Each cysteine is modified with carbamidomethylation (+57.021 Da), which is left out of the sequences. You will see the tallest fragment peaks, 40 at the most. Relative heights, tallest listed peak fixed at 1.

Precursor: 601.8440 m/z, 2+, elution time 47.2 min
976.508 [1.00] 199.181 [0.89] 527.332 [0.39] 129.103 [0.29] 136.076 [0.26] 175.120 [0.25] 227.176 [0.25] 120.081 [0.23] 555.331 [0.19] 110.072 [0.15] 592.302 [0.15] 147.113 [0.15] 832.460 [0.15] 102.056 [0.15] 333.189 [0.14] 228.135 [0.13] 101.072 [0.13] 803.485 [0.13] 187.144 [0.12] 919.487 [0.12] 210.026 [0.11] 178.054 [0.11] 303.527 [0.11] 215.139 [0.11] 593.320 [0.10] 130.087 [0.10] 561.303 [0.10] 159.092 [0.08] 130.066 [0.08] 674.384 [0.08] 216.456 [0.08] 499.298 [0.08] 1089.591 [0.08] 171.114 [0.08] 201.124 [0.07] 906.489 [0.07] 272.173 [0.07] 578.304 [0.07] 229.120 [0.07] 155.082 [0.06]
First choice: IIGSGTLLDSAR [confident, 99%]
Modified residues: none
Precursor mass error: +5.6 ppm
Intensity explained: 51%
Cleavages seen: 8 of 11
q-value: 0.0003
Neutral mass: 1201.673 Da
Order not shown by the fragments: G5-T6, L8-D9, S10-A11
Identified fragments:
171.114,internal IG
175.120,y1
187.144,internal TL-CO
199.181,a2
201.124,internal LD-CO
215.139,internal TL
227.176,b2
229.120,internal LD
333.189,y3
561.303,y5
593.320,prec-NH3++
674.384,y6
832.460,y8
919.487,y9
976.508,y10
1089.591,y11

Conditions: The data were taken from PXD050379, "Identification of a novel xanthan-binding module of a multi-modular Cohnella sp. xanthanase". The analysed material came from Cohnella sp. Culture supernatants in LDS buffer, short NuPAGE run, in-gel trypsin digestion; nanoLC C18 110 min gradient on Q Exactive HF-X, positive DDA HCD; MaxQuant LFQ. Conditions of this sample: strain: 56 VKM B-36720; genome: JAZDQE000000000; material: culture supernatant (secretome); extract: in-gel tryptic digest. Digestion enzyme: trypsin. Fragmentation technique: HCD.